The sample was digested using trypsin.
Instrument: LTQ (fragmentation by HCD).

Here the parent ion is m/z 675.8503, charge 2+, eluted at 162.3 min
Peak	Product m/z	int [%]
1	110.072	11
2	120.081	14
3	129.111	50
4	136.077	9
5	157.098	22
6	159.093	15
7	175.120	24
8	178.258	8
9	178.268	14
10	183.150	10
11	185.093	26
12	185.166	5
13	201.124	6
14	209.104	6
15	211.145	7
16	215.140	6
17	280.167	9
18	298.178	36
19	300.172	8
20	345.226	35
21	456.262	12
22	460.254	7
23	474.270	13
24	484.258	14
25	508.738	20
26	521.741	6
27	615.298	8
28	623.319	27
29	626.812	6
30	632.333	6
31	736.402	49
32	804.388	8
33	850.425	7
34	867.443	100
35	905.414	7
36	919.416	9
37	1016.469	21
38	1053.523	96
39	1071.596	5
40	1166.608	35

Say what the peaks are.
{"y1 +R": 175.12, "y3 +GI": 345.23, "y4 +D": 460.25, "y5 +Y": 623.32, "y6 +L": 736.40, "y7 +M": 867.44, "y8 +W": 1053.52, "y9 +L": 1166.61, "y10++ +P": 632.33, "b2 +SP": 185.09, "b3 +L": 298.18, "b4 +W": 484.26, "b5 +M": 615.30, "b3-H2O": 280.17, "a2": 157.10, "a4": 456.26, "internal PL-CO": 183.15, "internal PL": 211.15, "internal LW": 300.17, "imm(Y)": 136.08, "imm(W)": 159.09}

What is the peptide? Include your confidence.
SPLWMLYDGIR, firm, 99%

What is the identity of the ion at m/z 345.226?
m/z 345.226, ion y3, the last 3 residues (GIR), charge 1+.

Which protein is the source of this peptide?
Hypothetical conserved protein (RHE_CH02816, Q2K6F2), residues 321 to 331.

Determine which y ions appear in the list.
y1, y3, y4, y5, y6, y7, y8, y9 and y10.

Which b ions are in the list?
b2, b3, b4 and b5.